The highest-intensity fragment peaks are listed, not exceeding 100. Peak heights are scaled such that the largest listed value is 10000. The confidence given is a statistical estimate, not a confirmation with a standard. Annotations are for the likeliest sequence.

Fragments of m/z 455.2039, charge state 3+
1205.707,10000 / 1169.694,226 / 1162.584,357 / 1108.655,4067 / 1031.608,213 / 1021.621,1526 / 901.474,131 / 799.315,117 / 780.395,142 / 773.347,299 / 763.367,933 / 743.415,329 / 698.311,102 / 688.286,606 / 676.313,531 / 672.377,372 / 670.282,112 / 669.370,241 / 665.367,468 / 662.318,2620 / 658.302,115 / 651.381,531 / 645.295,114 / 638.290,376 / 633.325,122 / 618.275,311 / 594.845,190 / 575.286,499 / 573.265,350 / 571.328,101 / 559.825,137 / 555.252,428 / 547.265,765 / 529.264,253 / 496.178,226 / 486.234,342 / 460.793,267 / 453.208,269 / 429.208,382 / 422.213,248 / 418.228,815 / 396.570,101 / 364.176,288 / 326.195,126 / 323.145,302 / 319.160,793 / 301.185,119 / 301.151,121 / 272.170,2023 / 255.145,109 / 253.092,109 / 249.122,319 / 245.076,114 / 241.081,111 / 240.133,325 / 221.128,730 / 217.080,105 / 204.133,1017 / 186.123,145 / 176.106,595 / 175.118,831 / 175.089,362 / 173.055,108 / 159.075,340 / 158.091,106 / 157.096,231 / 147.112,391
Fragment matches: y1 = 147.112, y2 = 204.133, y3 = 319.160, y4 = 418.228, y5 = 547.265, y6 = 676.313, b2 = 186.123, b5 = 429.208, b6 = 486.234, b7 = 573.265, b8 = 688.286, y3-H2O = 301.151, y5-H2O = 529.264, y6-H2O = 658.302, b3-NH3 = 240.133, b7-H2O = 555.252, b8-H2O = 670.282, b9-H2O = 799.315
Proposed peptide: KGAGDGSDEEVDGK
Confidence: 99%
Formula: C53H86N16O26
Mass error: -0.0 ppm
Intensity explained: 19%
Backbone bonds with an ion: 10 of 13
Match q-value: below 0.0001
Source protein: Myosin-9 (MYH9, P35579)
Taxon: Homo sapiens
Measured neutral mass: 1362.590 Da
Order not shown by the fragments: K1-G2, A3-D5

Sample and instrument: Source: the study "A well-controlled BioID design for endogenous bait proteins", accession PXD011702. Biological source: Homo sapiens. HCT116 cells, doxorubicin 1 µM and biotin 50 µM for 24 h, RIPA lysis, streptavidin bead enrichment of biotinylated proteins, on-bead trypsin digestion, label-free LC-MS/MS on Q Exactive (HCD). Peptides were produced with trypsin as the protease. Measured on Q Exactive. The software merged each recognised isotope cluster into one peak at charge 1.